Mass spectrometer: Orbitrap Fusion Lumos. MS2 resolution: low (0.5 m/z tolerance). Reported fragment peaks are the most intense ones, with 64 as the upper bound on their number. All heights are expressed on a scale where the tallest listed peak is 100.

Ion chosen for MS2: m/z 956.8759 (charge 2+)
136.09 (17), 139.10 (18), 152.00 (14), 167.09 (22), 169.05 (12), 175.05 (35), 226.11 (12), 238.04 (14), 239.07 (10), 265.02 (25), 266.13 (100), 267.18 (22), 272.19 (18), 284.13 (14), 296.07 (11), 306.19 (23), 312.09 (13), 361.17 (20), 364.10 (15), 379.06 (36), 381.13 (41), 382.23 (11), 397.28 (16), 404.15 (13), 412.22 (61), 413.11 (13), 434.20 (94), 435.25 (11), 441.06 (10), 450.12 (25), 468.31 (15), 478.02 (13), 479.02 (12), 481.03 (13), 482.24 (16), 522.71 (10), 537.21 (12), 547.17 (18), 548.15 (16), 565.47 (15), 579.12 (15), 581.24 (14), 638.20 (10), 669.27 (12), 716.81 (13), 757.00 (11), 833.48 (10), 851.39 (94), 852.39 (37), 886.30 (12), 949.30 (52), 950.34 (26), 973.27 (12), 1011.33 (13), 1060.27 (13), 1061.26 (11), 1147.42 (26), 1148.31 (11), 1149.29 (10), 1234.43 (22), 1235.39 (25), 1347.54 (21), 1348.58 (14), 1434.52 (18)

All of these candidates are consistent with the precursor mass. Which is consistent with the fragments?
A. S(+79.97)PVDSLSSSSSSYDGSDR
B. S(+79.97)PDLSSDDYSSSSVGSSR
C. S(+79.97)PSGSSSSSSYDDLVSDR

Answer A: S(+79.97)PVDSLSSSSSSYDGSDR. The number of matched b and y ions is 12 for A, 5 for B and 4 for C.

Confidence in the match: very strong
Peak labels:
| m/z | ion |
|---|---|
| 266.13 | b3-H3PO4 |
| 434.20 | y4 |
| 381.13 | b4-H3PO4 |
| 175.05 | y1 |
| 1147.42 | y11 |
| 265.02 | b2 |
| 1234.43 | y12 |
| 167.09 | b2-H3PO4 |
| 1347.54 | y13 |
| 1434.52 | y14 |
| 272.19 | y2-H2O |
| 136.09 | imm Y |
| 468.31 | b5-H3PO4 |
| 364.10 | b3 |
| 1348.58 | y13 isotope |
| 581.24 | b6-H3PO4 |
| 1060.27 | y10 |
| 886.30 | y8 |
| 973.27 | y9 |
| 435.25 | y4 isotope |
| 1148.31 | y11 isotope |
| 382.23 | b4-H3PO4 isotope |